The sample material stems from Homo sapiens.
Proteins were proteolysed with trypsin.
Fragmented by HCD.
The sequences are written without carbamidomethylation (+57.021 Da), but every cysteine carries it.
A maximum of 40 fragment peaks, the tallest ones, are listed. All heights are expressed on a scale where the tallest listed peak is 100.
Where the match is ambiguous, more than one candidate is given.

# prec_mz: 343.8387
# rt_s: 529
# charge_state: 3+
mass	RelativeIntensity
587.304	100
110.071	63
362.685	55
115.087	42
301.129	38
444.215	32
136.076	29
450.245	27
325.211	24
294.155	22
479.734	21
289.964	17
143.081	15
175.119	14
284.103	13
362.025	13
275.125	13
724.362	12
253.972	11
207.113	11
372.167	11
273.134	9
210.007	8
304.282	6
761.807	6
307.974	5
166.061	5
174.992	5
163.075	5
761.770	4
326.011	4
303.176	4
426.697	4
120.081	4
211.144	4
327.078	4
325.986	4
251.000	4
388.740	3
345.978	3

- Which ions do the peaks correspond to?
  175.12 = y1, 303.18 = y2, 450.25 = y3, 587.30 = y4, 294.16 = y4^2, 724.36 = y5, 362.69 = y5^2, 444.22 = y6^2, 479.73 = y7^2, 143.08 = b2, 115.09 = a2, 273.13 = YH-CO internal, 275.13 = HH internal, 301.13 = YH internal, 372.17 = AYH internal, 110.07 = immonium H, 120.08 = immonium F, 136.08 = immonium Y

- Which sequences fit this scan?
  1. AAYHHFQR | 99%

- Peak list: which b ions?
  b2.